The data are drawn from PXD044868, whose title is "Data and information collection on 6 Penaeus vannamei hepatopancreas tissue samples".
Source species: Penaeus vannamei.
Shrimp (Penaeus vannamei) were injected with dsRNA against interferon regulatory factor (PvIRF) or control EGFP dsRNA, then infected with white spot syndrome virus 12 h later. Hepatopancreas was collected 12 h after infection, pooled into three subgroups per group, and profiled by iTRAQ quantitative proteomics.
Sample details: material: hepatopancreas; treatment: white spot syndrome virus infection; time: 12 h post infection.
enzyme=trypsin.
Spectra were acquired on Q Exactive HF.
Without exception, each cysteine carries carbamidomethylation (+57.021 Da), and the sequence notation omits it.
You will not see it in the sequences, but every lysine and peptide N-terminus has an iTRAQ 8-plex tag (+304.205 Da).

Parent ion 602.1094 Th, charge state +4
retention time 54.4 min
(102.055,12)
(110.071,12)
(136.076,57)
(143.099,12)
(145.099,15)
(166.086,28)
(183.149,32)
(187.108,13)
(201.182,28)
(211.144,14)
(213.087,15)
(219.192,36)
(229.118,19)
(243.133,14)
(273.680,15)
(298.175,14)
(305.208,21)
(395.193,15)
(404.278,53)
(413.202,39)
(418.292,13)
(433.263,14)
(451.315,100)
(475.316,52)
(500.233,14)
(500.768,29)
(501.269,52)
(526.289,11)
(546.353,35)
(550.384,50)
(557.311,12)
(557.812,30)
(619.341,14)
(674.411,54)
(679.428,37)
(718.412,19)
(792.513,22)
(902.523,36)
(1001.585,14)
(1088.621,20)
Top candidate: VAAQLDVSPISDIIEVK (prob. 0.99)
Modified residues: only the fixed ones
Molecular formula: C94[13C]14H185N25[15N]2O33
Matched intensity: 59%
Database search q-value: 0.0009
Taxon: Penaeus vannamei
Measured neutral mass: 2404.408 Da
Residues whose order the peaks leave open: L5-D6, P9-I13
Ion assignments: immonium E at 102.055; int. PI-CO at 183.149; int. VS at 187.108; int. PI at 211.144; int. LD at 229.118; int. IE at 243.133; int. SPI at 298.175; b1 at 404.278; int. PISD at 413.202; y1 at 451.315; b2 at 475.316; int. PISDI at 526.289; b3 at 546.353; y2 at 550.384; b4 at 674.411; y3 at 679.428; y4 at 792.513; b6 at 902.523; b7 at 1001.585; b8 at 1088.621